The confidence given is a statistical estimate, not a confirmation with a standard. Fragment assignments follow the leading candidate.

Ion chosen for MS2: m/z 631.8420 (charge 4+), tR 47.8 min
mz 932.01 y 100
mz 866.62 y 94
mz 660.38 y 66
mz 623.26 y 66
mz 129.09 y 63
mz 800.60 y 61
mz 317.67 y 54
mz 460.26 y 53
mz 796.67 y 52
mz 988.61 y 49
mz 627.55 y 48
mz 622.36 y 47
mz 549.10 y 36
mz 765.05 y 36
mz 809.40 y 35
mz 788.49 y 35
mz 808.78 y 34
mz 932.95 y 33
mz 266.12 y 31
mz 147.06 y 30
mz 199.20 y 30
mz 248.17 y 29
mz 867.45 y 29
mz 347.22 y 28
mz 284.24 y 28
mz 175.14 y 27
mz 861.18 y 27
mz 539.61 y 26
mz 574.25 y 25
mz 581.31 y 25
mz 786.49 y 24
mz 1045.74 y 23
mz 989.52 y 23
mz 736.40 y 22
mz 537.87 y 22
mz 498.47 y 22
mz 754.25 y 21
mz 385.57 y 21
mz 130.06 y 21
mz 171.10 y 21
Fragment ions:
175.14,y1 +R
347.22,y3 +AT
460.26,y4 +L
660.38,y6 +SL
788.49,y7 +Q
809.40,y14^2
539.61,y14^3
866.62,y15^2 +D
932.01,y16^2 +M
988.61,y17^2 +L
796.67,y21^3
266.12,b2 +HK
765.05,b13^2
800.60,b14^2 +A
248.17,b2-H2O
627.55,prec-H2O^4
Hits:
* HKGLLLMDTTFRDAHQSLLATR | very strong, 99%
Mods: none
Theoretical neutral mass: 2523.3380 Da
Precursor error: +0.3 ppm
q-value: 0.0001

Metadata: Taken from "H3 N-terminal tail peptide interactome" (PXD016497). Organism: Xenopus laevis. Sample conditions: material: egg extract; extract: biotinylated H3.3 N-terminal tail peptide pull-down, streptavidin beads. Digested with trypsin. Precursors were fragmented using HCD; instrument: Orbitrap Fusion. Fragment m/z values are accurate only to about 0.5.